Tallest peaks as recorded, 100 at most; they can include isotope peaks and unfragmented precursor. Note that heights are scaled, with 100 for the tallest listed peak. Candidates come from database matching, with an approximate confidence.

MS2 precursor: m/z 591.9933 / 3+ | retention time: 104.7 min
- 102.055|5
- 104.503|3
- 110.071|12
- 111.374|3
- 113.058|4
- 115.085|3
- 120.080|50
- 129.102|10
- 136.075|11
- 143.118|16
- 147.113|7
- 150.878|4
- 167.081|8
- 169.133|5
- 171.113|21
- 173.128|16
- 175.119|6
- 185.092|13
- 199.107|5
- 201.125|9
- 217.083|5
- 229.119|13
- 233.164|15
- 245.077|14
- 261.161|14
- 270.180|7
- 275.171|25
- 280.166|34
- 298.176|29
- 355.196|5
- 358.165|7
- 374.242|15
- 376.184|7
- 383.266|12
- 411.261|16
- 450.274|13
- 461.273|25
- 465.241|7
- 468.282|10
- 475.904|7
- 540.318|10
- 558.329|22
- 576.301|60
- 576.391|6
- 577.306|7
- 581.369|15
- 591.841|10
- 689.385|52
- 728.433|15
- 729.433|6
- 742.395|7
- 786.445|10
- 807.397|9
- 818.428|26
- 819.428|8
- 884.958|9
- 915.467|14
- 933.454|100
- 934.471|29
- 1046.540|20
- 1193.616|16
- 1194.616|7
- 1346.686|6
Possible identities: {"VAPSIIFIDEIDSVGAK": 0.99}
Mods: none; Monoisotopic mass: 1772.9560 Da; Precursor error: +1.2 ppm; Bonds covered: 13 of 16; Protein: ATP-dependent metallopeptidase HflB subfamily protein (TGME49_202630, S8F993); Protein positions: 733-749; Stretches of unproven order: V1-A2, P3-S4, G15-A16
Interpreted peaks: immonium E (102.055), immonium F (120.080), y(1)-H2O (129.102), a(2) (143.118), y(1) (147.113), int. PS-H2O (167.081), b(2) (171.113), int. PS (185.092), y(2)-NH3 (201.125), int. DE-CO (217.083), int. ID (229.119), int. IF-CO (233.164), int. DE (245.077), int. IF (261.161), y(3) (275.171), int. PSI-H2O (280.166), int. PSI (298.176), b(4) (355.196), int. IDE (358.165), y(4) (374.242), int. PSII (411.261), b(5)-H2O (450.274), y(5) (461.273), b(5) (468.282), int. PSIIF (558.329), y(6) (576.301), y(6) isotope (577.306), b(6) (581.369), y(7) (689.385), b(7) (728.433), b(7) isotope (729.433), y(8) (818.428), y(8) isotope (819.428), y(9) (933.454), y(10) (1046.540), y(11) (1193.616), y(11) isotope (1194.616)

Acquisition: Species of origin: Toxoplasma gondii ME49. The protease used was trypsin. Mass spectrometer: Orbitrap Eclipse.